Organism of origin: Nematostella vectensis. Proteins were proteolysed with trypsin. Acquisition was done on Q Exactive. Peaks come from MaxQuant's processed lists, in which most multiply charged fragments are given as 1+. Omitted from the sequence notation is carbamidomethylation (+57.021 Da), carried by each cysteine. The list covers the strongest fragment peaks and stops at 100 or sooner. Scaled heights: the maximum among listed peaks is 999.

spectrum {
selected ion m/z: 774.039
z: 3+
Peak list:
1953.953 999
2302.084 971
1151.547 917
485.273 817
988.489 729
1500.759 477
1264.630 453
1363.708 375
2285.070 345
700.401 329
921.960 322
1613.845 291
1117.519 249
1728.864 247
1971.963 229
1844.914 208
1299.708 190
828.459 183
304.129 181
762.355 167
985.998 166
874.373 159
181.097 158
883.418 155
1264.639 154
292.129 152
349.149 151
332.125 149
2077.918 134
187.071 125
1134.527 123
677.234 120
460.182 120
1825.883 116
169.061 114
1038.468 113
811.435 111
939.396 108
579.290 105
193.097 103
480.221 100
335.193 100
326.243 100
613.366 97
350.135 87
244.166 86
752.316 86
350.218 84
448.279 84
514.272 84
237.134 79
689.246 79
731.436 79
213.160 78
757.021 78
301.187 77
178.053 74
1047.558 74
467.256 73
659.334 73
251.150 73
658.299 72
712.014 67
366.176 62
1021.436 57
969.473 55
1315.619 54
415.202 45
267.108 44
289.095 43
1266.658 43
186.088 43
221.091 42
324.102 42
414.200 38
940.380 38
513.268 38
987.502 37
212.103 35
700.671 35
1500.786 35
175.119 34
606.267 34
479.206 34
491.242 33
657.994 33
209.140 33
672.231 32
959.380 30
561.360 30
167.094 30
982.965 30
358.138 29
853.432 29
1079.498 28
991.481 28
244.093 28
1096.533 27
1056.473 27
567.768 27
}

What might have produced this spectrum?
EGYQNDLHVLYCQSKPSGPK
Confidence in the match: very high, 99%

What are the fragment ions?
y17-17 = 1953.953; y10 = 1151.547; y5 = 485.273; y9 = 988.489; y13 = 1500.759; y12 = 1363.708; y7 = 700.401; y16^2+ = 921.960; y14 = 1613.845; y15 = 1728.864; y8 = 828.459; y17^2+ = 985.998; y11 = 1264.639; internal YQ = 292.129; internal GYQ = 349.149; b3-18 = 332.125; b2 = 187.071; y10-17 = 1134.527; b4-18 = 460.182; y16-17 = 1825.883; b2-18 = 169.061; b9-18 = 1038.468; y8-17 = 811.435; b8-18 = 939.396; internal GY-28 = 193.097; internal NDLH = 480.221; y6 = 613.366; b3 = 350.135; y2 = 244.166; internal LHV = 350.218; internal HV = 237.134; b6-18 = 689.246; internal VL = 213.160; y3 = 301.187; y5-18 = 467.256; internal LH = 251.150; b11-17^2+ = 658.299; y18^3+ = 712.014; internal DLH = 366.176; internal CQ = 289.095; internal GY = 221.091; internal YC = 324.102; b8-17 = 940.380; b8^2+ = 479.206; internal HV-28 = 209.140; internal QND = 358.138; b9 = 1056.473; y10-17^2+ = 567.768